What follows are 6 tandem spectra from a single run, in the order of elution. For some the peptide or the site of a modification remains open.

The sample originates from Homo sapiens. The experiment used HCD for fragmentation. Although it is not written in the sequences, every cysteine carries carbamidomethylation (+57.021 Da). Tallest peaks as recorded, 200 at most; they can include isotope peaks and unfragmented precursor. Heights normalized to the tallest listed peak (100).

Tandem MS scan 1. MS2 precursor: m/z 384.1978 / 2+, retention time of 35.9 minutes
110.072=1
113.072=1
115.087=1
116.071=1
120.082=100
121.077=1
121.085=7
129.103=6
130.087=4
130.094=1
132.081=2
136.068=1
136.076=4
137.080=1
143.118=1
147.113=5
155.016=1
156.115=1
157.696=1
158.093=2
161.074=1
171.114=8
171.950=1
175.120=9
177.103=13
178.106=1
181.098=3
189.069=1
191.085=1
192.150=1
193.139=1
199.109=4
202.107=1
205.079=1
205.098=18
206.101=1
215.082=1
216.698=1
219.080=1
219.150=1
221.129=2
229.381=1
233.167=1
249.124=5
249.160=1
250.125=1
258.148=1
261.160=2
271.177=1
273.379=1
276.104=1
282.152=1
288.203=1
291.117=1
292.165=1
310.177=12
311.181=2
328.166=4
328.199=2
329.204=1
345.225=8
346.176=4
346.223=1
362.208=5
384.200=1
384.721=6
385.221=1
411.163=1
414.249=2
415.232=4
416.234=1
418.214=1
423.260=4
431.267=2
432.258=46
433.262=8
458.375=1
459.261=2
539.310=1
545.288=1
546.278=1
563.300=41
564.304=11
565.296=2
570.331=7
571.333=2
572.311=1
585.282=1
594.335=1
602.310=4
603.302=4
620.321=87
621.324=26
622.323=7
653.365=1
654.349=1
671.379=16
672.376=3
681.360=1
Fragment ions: 175.120 = y1 | 288.203 = y2 | 345.225 = y3 | 432.258 = y4 | 563.300 = y5 | 282.152 = y5²⁺ | 620.321 = y6 | 205.098 = b2 | 158.093 = y1-NH3 | 271.177 = y2-NH3 | 328.199 = y3-NH3 | 414.249 = y4-H2O | 415.232 = y4-NH3 | 545.288 = y5-H2O | 546.278 = y5-NH3 | 602.310 = y6-H2O | 177.103 = a2 | 384.200 = prec²⁺ | 143.118 = int GL-CO | 161.074 = int GM-CO | 171.114 = int GL | 189.069 = int GM | 191.085 = int MS-CO | 219.080 = int MS | 258.148 = int SGL | 276.104 = int GMS | 120.082 = immonium F | 121.085 = immonium F M+1 | 178.106 = a2 M+1 | 206.101 = b2 M+1 | 329.204 = y3-NH3 M+1 | 416.234 = y4-NH3 M+1 | 433.262 = y4 M+1 | 564.304 = y5 M+1 | 621.324 = y6 M+1 | 622.323 = y6 M+2
Likeliest peptide: FGMSGLR
Confidence in the match: high, 99%
Protein: 1-aminocyclopropane-1-carboxylate synthase-like protein 1 (ACCS, Q96QU6); Measured neutral mass: 766.381 Da

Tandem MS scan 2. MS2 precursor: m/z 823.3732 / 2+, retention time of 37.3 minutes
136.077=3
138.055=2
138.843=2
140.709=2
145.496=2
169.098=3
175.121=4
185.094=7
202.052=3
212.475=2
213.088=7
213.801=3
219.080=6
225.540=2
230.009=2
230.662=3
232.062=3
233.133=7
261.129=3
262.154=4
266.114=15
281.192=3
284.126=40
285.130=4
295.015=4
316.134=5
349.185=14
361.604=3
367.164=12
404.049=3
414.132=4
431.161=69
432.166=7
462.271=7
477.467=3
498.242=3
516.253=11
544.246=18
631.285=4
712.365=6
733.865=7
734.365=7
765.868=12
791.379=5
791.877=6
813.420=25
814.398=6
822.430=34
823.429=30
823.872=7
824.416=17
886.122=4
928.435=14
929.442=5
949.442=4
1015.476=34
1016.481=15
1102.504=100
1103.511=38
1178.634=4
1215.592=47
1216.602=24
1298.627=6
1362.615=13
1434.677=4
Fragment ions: 175.121 = y1 | 262.154 = y2 | 349.185 = y3 | 462.271 = y4 | 712.365 = y6 | 813.420 = y7 | 928.435 = y8 | 1015.476 = y9 | 1102.504 = y10 | 1215.592 = y11 | 1362.615 = y12 | 765.868 = y14²⁺ | 213.088 = b2 | 284.126 = b3 | 431.161 = b4 | 544.246 = b5 | 631.285 = b6 | 1298.627 = y12-CH4SO | 733.865 = y14-CH4SO²⁺ | 266.114 = b3-H2O | 367.164 = b4-CH4SO | 185.094 = a2 | 516.253 = a5 | 791.379 = prec-CH4SO²⁺ | 169.098 = int PA | 219.080 = int AM(ox) | 233.133 = int M(ox)I-CO | 261.129 = int M(ox)I | 316.134 = int PAM(ox) | 136.077 = immonium Y | 285.130 = b3 M+1 | 432.166 = b4 M+1 | 734.365 = y14-CH4SO²⁺ M+1 | 791.877 = prec-CH4SO²⁺ M+1 | 929.442 = y8 M+1 | 1016.481 = y9 M+1 | 1103.511 = y10 M+1 | 1216.602 = y11 M+1
Likeliest peptide: DPAM(ox)ISSDTSYLSSR
Confidence in the match: high, 99%
Protein: 1-aminocyclopropane-1-carboxylate synthase-like protein 1 (ACCS, Q96QU6); Measured neutral mass: 1644.732 Da

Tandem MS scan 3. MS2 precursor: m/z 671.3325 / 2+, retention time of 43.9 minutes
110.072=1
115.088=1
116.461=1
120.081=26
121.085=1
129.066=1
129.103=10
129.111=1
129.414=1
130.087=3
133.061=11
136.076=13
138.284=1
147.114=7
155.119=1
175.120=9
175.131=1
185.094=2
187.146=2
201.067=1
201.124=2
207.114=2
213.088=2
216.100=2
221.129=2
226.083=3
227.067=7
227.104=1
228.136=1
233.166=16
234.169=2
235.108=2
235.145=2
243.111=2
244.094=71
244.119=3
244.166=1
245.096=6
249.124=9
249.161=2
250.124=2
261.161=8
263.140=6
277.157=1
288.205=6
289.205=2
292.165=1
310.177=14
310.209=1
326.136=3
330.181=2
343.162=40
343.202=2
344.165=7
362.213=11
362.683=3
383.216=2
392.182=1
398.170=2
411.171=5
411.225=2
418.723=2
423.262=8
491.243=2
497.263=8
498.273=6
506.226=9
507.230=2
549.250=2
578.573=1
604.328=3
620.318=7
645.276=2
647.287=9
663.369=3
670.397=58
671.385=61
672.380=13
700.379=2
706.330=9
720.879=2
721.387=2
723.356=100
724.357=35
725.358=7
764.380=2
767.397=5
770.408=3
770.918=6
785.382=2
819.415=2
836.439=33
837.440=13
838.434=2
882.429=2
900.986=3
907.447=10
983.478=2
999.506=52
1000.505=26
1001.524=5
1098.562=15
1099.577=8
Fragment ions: 175.120 = y1 | 383.216 = y3 | 497.263 = y4 | 723.356 = y6 | 836.439 = y7 | 418.723 = y7²⁺ | 999.506 = y8 | 244.094 = b2 | 343.162 = b3 | 506.226 = b4 | 706.330 = y6-NH3 | 819.415 = y7-NH3 | 226.083 = b2-H2O | 227.067 = b2-NH3 | 326.136 = b3-NH3 | 216.100 = a2 | 227.104 = int PE | 228.136 = int QV | 235.145 = int VY-CO | 249.161 = int YL-CO | 263.140 = int VY | 277.157 = int YL | 110.072 = immonium H | 136.076 = immonium Y | 245.096 = b2 M+1 | 344.165 = b3 M+1 | 507.230 = b4 M+1 | 724.357 = y6 M+1 | 725.358 = y6 M+2 | 837.440 = y7 M+1 | 1000.505 = y8 M+1
Likeliest peptide: N(deam)QVYLPENHAR
Confidence in the match: low, 60%
Alternative assignments: NQ(deam)VYLPENHAR (very low, 35%)
Protein: 1-aminocyclopropane-1-carboxylate synthase-like protein 1 (ACCS, Q96QU6); Measured neutral mass: 1340.650 Da

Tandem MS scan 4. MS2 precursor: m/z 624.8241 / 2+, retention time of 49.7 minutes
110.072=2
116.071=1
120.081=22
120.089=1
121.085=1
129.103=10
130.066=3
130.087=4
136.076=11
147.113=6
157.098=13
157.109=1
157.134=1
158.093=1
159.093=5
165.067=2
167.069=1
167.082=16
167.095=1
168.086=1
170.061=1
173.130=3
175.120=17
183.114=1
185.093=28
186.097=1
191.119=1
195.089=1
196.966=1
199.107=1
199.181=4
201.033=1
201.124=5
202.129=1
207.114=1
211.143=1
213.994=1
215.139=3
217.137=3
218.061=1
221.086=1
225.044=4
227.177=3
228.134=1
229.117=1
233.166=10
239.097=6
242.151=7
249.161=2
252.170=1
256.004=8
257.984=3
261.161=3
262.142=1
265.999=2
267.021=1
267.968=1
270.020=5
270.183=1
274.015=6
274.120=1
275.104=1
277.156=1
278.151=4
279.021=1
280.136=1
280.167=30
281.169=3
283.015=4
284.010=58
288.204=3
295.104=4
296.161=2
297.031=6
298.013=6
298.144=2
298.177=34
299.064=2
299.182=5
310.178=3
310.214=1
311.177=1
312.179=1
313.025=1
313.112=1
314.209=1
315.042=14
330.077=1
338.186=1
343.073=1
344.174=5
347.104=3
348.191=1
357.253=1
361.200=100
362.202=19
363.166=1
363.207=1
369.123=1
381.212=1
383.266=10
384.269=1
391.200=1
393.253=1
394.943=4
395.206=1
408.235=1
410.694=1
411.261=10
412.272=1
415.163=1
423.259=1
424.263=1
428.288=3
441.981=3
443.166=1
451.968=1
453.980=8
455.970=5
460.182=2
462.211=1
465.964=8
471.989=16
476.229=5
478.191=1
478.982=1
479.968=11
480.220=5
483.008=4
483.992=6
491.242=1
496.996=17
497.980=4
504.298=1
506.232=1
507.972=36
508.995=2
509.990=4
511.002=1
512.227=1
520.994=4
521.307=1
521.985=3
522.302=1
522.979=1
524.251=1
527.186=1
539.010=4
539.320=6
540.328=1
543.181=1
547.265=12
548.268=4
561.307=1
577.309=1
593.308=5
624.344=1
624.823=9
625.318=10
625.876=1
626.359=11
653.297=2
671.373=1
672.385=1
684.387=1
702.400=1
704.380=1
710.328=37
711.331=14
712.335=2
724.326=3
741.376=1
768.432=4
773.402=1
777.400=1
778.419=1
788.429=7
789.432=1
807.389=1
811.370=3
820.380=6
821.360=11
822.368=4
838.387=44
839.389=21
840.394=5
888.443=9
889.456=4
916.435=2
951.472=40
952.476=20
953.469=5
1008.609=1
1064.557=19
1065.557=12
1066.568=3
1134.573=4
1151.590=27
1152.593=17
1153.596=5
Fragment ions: 175.120 = y1 | 361.200 = y2 | 476.229 = y3 | 547.265 = y4 | 710.328 = y5 | 838.387 = y6 | 951.472 = y7 | 1064.557 = y8 | 1151.590 = y9 | 185.093 = b2 | 298.177 = b3 | 411.261 = b4 | 539.320 = b5 | 888.443 = b8 | 157.109 = y1-H2O | 158.093 = y1-NH3 | 344.174 = y2-NH3 | 820.380 = y6-H2O | 821.360 = y6-NH3 | 410.694 = y6-H2O²⁺ | 167.082 = b2-H2O | 280.167 = b3-H2O | 393.253 = b4-H2O | 521.307 = b5-H2O | 157.098 = a2 | 270.183 = a3 | 383.266 = a4 | 624.823 = prec²⁺ | 173.130 = int SL-CO | 183.114 = int SL-H2O | 199.181 = int LL-CO | 201.124 = int SL | 227.177 = int LL | 242.151 = int LQ | 314.209 = int SLL | 363.166 = int QYA | 136.076 = immonium Y | 159.093 = immonium W | 168.086 = b2-H2O M+1 | 186.097 = b2 M+1 | 202.129 = int SL M+1 | 281.169 = b3-H2O M+1 | 299.182 = b3 M+1 | 362.202 = y2 M+1 | 363.207 = y2 M+2 | 384.269 = a4 M+1 | 540.328 = b5 M+1 | 548.268 = y4 M+1 | 625.318 = prec²⁺ M+1 | 711.331 = y5 M+1 | 712.335 = y5 M+2 | 822.368 = y6-NH3 M+1 | 839.389 = y6 M+1 | 840.394 = y6 M+2 | 952.476 = y7 M+1 | 1065.557 = y8 M+1 | 1066.568 = y8 M+2 | 1152.593 = y9 M+1 | 1153.596 = y9 M+2
Likeliest peptide: PSLLQYADWR
Confidence in the match: high, 99%
Protein: 1-aminocyclopropane-1-carboxylate synthase-like protein 1 (ACCS, Q96QU6); Measured neutral mass: 1247.634 Da

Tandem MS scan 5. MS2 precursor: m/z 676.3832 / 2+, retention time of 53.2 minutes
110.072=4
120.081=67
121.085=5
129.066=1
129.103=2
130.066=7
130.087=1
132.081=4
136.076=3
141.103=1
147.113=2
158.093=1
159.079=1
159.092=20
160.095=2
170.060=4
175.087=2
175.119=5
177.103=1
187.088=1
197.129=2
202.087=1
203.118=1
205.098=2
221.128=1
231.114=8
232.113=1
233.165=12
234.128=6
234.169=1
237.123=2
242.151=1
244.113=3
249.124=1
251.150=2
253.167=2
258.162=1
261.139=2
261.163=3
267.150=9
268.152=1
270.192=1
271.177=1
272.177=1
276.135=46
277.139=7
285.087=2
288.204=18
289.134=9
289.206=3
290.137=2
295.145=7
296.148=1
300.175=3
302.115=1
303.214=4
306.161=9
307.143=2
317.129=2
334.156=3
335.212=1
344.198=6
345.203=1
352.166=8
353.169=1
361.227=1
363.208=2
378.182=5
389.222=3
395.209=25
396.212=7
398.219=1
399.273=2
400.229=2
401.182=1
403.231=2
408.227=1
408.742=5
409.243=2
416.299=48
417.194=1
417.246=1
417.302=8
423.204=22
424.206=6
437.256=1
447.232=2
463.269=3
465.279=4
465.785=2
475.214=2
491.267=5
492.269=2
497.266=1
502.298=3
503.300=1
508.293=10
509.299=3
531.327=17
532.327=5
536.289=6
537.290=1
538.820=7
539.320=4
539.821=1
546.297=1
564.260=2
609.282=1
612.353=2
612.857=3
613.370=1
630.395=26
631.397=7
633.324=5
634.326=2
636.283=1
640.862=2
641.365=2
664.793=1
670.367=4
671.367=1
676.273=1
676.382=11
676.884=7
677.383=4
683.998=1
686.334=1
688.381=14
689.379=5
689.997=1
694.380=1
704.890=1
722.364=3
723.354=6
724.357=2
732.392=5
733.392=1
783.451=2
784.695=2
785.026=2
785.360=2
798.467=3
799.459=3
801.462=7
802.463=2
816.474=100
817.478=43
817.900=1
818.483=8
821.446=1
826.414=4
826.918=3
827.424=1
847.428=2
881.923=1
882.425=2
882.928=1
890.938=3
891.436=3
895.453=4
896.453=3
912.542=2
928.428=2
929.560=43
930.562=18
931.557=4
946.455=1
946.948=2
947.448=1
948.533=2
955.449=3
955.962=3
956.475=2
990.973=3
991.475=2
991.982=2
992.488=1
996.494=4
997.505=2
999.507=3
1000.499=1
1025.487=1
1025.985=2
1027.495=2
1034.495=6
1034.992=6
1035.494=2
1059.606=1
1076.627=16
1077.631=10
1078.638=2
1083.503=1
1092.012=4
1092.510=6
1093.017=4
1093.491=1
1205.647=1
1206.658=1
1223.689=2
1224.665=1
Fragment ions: 147.113 = y1 | 303.214 = y2 | 416.299 = y3 | 531.327 = y4 | 630.395 = y5 | 816.474 = y6 | 408.742 = y6²⁺ | 929.560 = y7 | 465.279 = y7²⁺ | 1076.627 = y8 | 538.820 = y8²⁺ | 1223.689 = y9 | 612.353 = y9²⁺ | 640.862 = y10²⁺ | 129.066 = b2 | 276.135 = b3 | 423.204 = b4 | 536.289 = b5 | 722.364 = b6 | 1205.647 = b10 | 129.103 = y1-H2O | 130.087 = y1-NH3 | 399.273 = y3-NH3 | 613.370 = y5-NH3 | 798.467 = y6-H2O | 400.229 = y6-NH3²⁺ | 1059.606 = y8-NH3 | 395.209 = a4 | 508.293 = a5 | 676.382 = prec²⁺ | 177.103 = int GF-CO | 205.098 = int GF | 267.150 = int FF-CO | 270.192 = int LR | 295.145 = int FF | 352.166 = int GFF | 401.182 = int WVD | 408.227 = int FFI | 120.081 = immonium F | 159.092 = immonium W | 121.085 = immonium F M+1 | 160.095 = immonium W M+1 | 268.152 = int FF-CO M+1 | 277.139 = b3 M+1 | 296.148 = int FF M+1 | 353.169 = int GFF M+1 | 396.212 = a4 M+1 | 409.243 = y6²⁺ M+1 | 417.302 = y3 M+1 | 424.206 = b4 M+1 | 509.299 = a5 M+1 | 532.327 = y4 M+1 | 537.290 = b5 M+1 | 539.320 = y8²⁺ M+1 | 539.821 = y8²⁺ M+2 | 612.857 = y9²⁺ M+1 | 631.397 = y5 M+1 | 641.365 = y10²⁺ M+1 | 676.884 = prec²⁺ M+1 | 677.383 = prec²⁺ M+2 | 817.478 = y6 M+1 | 818.483 = y6 M+2 | 930.562 = y7 M+1 | 931.557 = y7 M+2 | 1077.631 = y8 M+1 | 1078.638 = y8 M+2 | 1206.658 = b10 M+1
Likeliest peptide: AGFFIWVDLRK
Confidence in the match: high, 99%
Protein: 1-aminocyclopropane-1-carboxylate synthase-like protein 1 (ACCS, Q96QU6); Measured neutral mass: 1350.752 Da

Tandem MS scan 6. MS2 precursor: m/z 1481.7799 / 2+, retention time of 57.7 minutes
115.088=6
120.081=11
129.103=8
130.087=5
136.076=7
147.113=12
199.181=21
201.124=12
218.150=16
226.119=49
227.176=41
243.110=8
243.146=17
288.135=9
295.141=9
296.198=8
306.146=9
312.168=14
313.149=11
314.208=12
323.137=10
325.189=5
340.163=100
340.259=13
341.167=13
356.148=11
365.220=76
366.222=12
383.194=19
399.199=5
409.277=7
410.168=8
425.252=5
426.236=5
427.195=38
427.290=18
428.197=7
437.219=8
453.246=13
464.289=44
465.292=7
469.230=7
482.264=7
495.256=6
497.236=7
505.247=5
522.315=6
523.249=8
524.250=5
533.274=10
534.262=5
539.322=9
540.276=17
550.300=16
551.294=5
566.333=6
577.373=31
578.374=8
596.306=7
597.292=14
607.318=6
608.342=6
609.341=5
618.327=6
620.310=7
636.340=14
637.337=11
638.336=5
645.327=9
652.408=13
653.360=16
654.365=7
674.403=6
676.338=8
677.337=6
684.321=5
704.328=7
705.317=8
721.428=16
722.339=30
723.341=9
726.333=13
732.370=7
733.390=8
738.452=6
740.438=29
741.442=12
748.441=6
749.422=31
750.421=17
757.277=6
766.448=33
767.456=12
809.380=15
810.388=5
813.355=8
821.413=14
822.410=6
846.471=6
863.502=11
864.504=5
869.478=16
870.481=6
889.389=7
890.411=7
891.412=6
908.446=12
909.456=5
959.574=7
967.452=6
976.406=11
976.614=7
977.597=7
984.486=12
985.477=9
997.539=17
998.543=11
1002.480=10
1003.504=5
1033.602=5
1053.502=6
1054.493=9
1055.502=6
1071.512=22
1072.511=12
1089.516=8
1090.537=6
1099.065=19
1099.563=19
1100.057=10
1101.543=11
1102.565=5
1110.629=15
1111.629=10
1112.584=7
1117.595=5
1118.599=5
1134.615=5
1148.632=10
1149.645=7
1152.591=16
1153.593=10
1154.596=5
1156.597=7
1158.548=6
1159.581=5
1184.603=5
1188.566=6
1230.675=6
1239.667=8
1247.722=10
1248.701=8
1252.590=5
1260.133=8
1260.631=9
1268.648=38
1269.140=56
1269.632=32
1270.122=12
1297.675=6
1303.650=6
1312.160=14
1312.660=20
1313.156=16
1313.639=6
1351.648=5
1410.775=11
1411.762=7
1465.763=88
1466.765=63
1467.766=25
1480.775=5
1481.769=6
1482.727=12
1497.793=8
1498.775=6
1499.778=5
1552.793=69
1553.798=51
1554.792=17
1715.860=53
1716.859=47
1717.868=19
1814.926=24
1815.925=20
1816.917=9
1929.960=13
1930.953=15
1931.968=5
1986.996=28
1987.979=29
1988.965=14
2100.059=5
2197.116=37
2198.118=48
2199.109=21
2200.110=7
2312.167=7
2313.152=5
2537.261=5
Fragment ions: 147.113 = y1 | 218.150 = y2 | 365.220 = y3 | 464.289 = y4 | 577.373 = y5 | 740.438 = y6 | 869.478 = y7 | 997.539 = y8 | 1110.629 = y9 | 1239.667 = y10 | 1465.763 = y12 | 1552.793 = y13 | 1715.860 = y14 | 1814.926 = y15 | 1929.960 = y16 | 1986.996 = y17 | 2100.059 = y18 | 2197.116 = y19 | 1099.065 = y19²⁺ | 1268.648 = y22²⁺ | 1312.160 = y23²⁺ | 227.176 = b2 | 340.259 = b3 | 427.290 = b4 | 652.408 = b6 | 766.448 = b7 | 863.502 = b8 | 1033.602 = b10 | 1148.632 = b11 | 1410.775 = b13 | 1497.793 = b14 | 129.103 = y1-H2O | 130.087 = y1-NH3 | 201.124 = y2-NH3 | 985.477 = y17-NH3²⁺ | 1090.537 = y19-NH3²⁺ | 1260.133 = y22-NH3²⁺ | 1303.650 = y23-NH3²⁺ | 409.277 = b4-H2O | 748.441 = b7-H2O | 749.422 = b7-NH3 | 846.471 = b8-NH3 | 1230.675 = b12-NH3 | 199.181 = a2 | 738.452 = a7 | 226.119 = int PQ | 243.110 = int QN | 295.141 = int SPQ-H2O | 296.198 = int LIS-H2O | 313.149 = int SPQ | 314.208 = int LIS | 325.189 = int NPL | 340.163 = int PQN | 356.148 = int PEE | 383.194 = int PLGD | 426.236 = int ISPQ | 427.195 = int SPQN | 437.219 = int PQNP | 453.246 = int QNPL | 469.230 = int PEEL | 482.264 = int PLGDV | 534.262 = int LQEY | 550.300 = int PQNPL | 597.292 = int PEELQ | 607.318 = int PQNPLG | 645.327 = int PLGDVY | 726.333 = int PEELQE | 120.081 = immonium F | 136.076 = immonium Y | 341.167 = int PQN M+1 | 366.222 = y3 M+1 | 428.197 = int SPQN M+1 | 465.292 = y4 M+1 | 578.374 = y5 M+1 | 741.442 = y6 M+1 | 750.421 = b7-NH3 M+1 | 767.456 = b7 M+1 | 864.504 = b8 M+1 | 870.481 = y7 M+1 | 998.543 = y8 M+1 | 1099.563 = y19²⁺ M+1 | 1100.057 = y19²⁺ M+2 | 1111.629 = y9 M+1 | 1149.645 = b11 M+1 | 1260.631 = y22-NH3²⁺ M+1 | 1269.140 = y22²⁺ M+1 | 1269.632 = y22²⁺ M+2 | 1312.660 = y23²⁺ M+1 | 1313.156 = y23²⁺ M+2 | 1466.765 = y12 M+1 | 1467.766 = y12 M+2 | 1553.798 = y13 M+1 | 1554.792 = y13 M+2 | 1716.859 = y14 M+1 | 1717.868 = y14 M+2 | 1815.925 = y15 M+1 | 1816.917 = y15 M+2 | 1930.953 = y16 M+1 | 1931.968 = y16 M+2 | 2198.118 = y19 M+1 | 2199.109 = y19 M+2 | 2200.110 = y19 M+3
Likeliest peptide: ILISPQNPLGDVYSPEELQEYLVFAK
Confidence in the match: high, 99%
Protein: 1-aminocyclopropane-1-carboxylate synthase-like protein 1 (ACCS, Q96QU6); Measured neutral mass: 2961.545 Da